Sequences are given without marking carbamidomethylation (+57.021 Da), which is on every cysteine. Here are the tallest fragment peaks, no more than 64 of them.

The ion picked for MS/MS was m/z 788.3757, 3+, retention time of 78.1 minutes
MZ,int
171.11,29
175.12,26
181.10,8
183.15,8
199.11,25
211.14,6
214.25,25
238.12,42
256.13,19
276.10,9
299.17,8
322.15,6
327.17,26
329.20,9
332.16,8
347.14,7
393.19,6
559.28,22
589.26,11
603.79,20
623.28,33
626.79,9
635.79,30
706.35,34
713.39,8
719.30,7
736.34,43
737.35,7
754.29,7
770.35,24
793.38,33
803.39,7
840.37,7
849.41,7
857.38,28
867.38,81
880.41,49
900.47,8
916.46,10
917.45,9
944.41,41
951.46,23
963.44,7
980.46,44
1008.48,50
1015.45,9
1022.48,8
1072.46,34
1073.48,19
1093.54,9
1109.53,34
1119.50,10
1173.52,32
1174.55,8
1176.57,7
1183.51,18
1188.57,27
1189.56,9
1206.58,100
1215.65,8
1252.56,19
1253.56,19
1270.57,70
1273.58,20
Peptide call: LAM(ox)QEFMILPTGASSFTEAM(ox)R
How sure: 0.99
Other candidates: none
Theoretical neutral mass: 2362.1007 Da | Precursor mass error: +1.9 ppm | Share of listed intensity explained: 82% | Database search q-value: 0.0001 | Organism: Dreissena polymorpha | Neutral mass: 2362.105 Da | Residues whose order the peaks leave open: L1-M3, Q4-E5, T17-E18
Ion assignments:
mz,ion
171.11,int PT-28
175.12,y1
181.10,int PT-18
183.15,int LP-28
199.11,int PT
211.14,int LP
238.12,int PTG-18
256.13,int PTG
276.10,int M(ox)Q
322.15,y2
327.17,int PTGA
329.20,y3-64
332.16,b3
347.14,int AM(ox)Q
393.19,y3
559.28,y5-64
589.26,b5
603.79,y12-64^2
623.28,y5
626.79,y12-18^2
635.79,y12^2
706.35,y6-64
719.30,b6-17
736.34,b6
770.35,y6
793.38,y7-64
857.38,y7
867.38,b7
880.41,y8-64
916.46,b8-64
944.41,y8
963.44,b8-17
980.46,b8
1008.48,y10-64
1015.45,y9
1072.46,y10
1093.54,b9
1109.53,y11-64
1173.52,y11
1206.58,y12-64
1252.56,y12-18
1253.56,y12-17
1270.57,y12

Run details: Derived from Dreissena polymorpha. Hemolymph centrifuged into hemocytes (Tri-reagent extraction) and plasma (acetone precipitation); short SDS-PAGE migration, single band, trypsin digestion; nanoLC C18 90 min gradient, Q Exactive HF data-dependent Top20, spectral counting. The enzyme used for digestion was trypsin. The instrument in this experiment was Q Exactive HF.